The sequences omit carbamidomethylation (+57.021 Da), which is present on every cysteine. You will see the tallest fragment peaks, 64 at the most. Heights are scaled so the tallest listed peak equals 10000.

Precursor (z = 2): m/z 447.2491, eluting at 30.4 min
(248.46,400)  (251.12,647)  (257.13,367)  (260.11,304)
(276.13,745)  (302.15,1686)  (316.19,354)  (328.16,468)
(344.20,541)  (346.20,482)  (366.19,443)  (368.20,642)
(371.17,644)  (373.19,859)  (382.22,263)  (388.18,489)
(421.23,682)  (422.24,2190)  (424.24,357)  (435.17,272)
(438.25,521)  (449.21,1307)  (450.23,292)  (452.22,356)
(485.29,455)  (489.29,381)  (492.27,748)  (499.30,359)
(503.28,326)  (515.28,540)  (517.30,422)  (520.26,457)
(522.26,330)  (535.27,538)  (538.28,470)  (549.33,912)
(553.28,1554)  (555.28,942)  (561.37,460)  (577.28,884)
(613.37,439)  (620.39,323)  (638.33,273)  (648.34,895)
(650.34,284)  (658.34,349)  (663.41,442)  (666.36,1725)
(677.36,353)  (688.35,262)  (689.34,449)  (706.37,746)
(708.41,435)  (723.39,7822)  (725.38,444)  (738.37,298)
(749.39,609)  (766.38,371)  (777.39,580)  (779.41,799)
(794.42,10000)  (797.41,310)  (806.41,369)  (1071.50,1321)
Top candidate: VAGLMFQK - almost certain
PTMs: none
Chemical formula: C41H68N10O10S
Theoretical neutral mass: 892.4841 Da
Error: -0.5 ppm
Share of listed intensity explained: 48%
Bonds covered: 4 of 7
Observed mass: 892.484 Da
Residues the ladder does not order: G3-L4, F6-K8
Matched peaks: int FQ 276.13, int GLM 302.15, int AGLM 373.19, y3 422.24, int LMFQ 520.26, y4-H2O 535.27, y4 553.28, y6 723.39, y7-NH3 777.39, y7 794.42

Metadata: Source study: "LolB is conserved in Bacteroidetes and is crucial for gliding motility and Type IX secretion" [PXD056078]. The analysed material came from Flavobacterium johnsoniae. Digestion of the proteins employed trypsin. The instrument in this experiment was timsTOF Pro.